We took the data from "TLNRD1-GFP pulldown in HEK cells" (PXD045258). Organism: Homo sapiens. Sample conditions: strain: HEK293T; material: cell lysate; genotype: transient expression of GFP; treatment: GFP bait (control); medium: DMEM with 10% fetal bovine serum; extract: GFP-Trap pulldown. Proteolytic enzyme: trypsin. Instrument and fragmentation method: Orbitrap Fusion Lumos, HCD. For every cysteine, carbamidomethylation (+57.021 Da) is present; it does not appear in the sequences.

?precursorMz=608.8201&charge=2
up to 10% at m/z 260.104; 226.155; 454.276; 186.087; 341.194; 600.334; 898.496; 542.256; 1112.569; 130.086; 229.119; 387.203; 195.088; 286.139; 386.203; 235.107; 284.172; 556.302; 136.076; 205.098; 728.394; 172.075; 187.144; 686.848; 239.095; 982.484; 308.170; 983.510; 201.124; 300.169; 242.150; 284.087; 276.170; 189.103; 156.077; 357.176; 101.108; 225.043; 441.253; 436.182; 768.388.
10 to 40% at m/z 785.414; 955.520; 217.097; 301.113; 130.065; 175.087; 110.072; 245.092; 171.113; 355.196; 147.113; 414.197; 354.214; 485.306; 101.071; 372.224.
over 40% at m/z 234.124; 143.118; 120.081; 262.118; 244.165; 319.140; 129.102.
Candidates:
* NFGIGQDIQPK, probability 0.99
Formula: C54H85N15O17
Calculated mass: 1215.6248 Da
Precursor mass error: +0.7 ppm
Bonds covered: 9 of 10
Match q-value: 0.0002
Ions assigned:
imm(Q)	101.071
imm(K)	101.108
imm(F)	120.081
y1-H2O	129.102
y1-NH3	130.086
internal GI-CO	143.118
y1	147.113
internal GI	171.113
internal GQ	186.087
internal DI-CO	201.124
internal FG	205.098
y2-H2O	226.155
internal DI	229.119
a2	234.124
internal IQ	242.150
y2	244.165
b2-NH3	245.092
b2	262.118
internal GQD	301.113
b3	319.140
y3-H2O	354.214
y3-NH3	355.196
internal QDI	357.176
y3	372.224
internal IGQD	414.197
y4	485.306
y5	600.334
y6	728.394
y7-NH3	768.388
y7	785.414
y8	898.496
y9	955.520